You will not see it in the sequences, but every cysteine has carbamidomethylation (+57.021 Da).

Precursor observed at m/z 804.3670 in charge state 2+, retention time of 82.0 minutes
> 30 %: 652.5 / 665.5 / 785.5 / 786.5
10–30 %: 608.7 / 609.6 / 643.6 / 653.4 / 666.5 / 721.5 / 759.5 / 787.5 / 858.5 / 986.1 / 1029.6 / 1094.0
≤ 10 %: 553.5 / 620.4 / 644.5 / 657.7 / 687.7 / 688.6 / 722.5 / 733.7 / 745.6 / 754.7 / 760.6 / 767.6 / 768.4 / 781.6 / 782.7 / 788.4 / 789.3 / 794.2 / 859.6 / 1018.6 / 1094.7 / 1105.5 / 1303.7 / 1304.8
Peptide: (+27.99)-LYPTSCHTACTLR (85%)
PTMs: formylation on the N-terminus | Elemental formula: C67H106N20O22S2 | Theoretical neutral mass: 1606.7232 Da | Precursor mass error: -2.3 ppm | Cleavages seen: 6 of 12 | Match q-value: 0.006 | From protein: Lactadherin (MFGE8, Q08431) | Residues the ladder does not order: L1-Y2, P3-T4, A9-R13
Labelled peaks: {"y9^2+": 553.5, "y5": 620.4, "y11-H2O^2+": 643.6, "y11^2+": 652.5, "y6": 721.5, "y7": 858.5, "y7 M+1": 859.6, "y8": 1018.6, "y9": 1105.5, "y11": 1303.7, "y11 M+1": 1304.8}

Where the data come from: Derived from Homo sapiens. Experimental condition: material: carotid atherosclerotic plaque tissue; clinical group: carotid atherosclerosis; method: SDS-PAGE in-gel tryptic digest, label-free LC-MS/MS; fraction: gel band 12. Proteins were subjected to digestion with trypsin. How were the ions fragmented? By CID. Fragment masses are of low resolution, good to about 0.5 m/z.